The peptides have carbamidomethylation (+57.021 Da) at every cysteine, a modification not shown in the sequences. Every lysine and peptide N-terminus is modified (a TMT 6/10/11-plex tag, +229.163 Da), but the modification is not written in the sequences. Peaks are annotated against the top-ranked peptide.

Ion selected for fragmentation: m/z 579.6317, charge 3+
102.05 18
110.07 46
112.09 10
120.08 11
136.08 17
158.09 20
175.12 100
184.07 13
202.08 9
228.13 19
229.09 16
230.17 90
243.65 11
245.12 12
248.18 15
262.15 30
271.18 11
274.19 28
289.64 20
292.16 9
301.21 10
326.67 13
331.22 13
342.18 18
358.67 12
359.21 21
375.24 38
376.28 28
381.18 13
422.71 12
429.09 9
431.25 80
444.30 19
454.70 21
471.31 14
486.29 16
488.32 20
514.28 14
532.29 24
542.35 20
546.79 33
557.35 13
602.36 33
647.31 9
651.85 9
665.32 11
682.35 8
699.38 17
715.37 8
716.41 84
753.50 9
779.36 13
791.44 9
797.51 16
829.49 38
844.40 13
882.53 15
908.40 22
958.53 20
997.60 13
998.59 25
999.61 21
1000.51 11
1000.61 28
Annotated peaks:
175.12  y1
262.15  y2
375.24  y3
488.32  y4
602.36  y5
716.41  y6
829.49  y7
958.53  y8
431.25  b3
779.36  b6
908.40  b7
158.09  y1-17
245.12  y2-17
699.38  y6-17
514.28  b4-64
844.40  b7-64
342.18  internal LNN
102.05  imm. E
112.09  imm. R-17
230.17  tag ion
Possible identities:
- SGGM[Oxidation]SNELNNIISR | confident, 99%
Elemental formula: C67[13C]4H122N21[15N]O26S | Calculated mass: 1735.8726 Da | Cleavages seen: 9 of 13 | From protein: ATP-citrate synthase (Acly, P16638) | Organism: Rattus norvegicus | Neutral mass: 1735.873 Da

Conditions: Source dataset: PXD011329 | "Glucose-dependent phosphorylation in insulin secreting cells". The sample was taken from Rattus norvegicus. Conditions of this sample: strain: INS-1E; material: cell lysate; medium: Krebs-Ringer bicarbonate HEPES buffer; multiplexed conditions: high glucose 16.7 mM and low glucose 2.5 mM at 5, 30 and 60 min. The protease here was trypsin. The instrument used was LTQ Orbitrap Elite.